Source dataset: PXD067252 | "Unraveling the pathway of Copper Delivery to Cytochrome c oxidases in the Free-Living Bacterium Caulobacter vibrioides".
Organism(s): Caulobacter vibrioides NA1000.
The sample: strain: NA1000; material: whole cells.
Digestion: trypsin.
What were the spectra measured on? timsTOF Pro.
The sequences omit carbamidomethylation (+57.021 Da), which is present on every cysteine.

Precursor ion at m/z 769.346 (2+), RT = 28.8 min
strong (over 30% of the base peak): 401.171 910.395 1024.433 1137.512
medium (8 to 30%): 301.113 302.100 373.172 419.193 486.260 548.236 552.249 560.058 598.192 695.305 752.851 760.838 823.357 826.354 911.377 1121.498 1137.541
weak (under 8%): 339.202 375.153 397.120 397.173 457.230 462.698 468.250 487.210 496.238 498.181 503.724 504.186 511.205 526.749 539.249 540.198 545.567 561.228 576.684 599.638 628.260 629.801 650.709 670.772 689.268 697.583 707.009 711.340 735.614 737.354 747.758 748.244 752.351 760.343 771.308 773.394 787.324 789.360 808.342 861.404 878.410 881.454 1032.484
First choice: GEN(+0.98)VINSQFEEDR
Confidence: 0.90
Formula: C63H96N18O27
Monoisotopic mass: 1536.6692 Da
Cleavages seen: 8 of 12
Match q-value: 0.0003
Protein: Large ribosomal subunit protein bL9 (rplI, B8GVN4)
Residues: 157-169
Measured neutral mass: 1536.677 Da
Residues whose order the peaks leave open: G1-N3, E11-R13
Ion assignments: 419.193 (y3), 548.236 (y4), 695.305 (y5), 823.357 (y6), 910.395 (y7), 1024.433 (y8), 1137.512 (y9), 302.100 (b3), 401.171 (b4), 503.724 (y8-H2O^2), 496.238 (b5-H2O), 826.354 (b8-NH3), 373.172 (a4), 760.343 (precursor-H2O^2), 760.838 (precursor-NH3^2), 457.230 (int EN(+0.98)VI)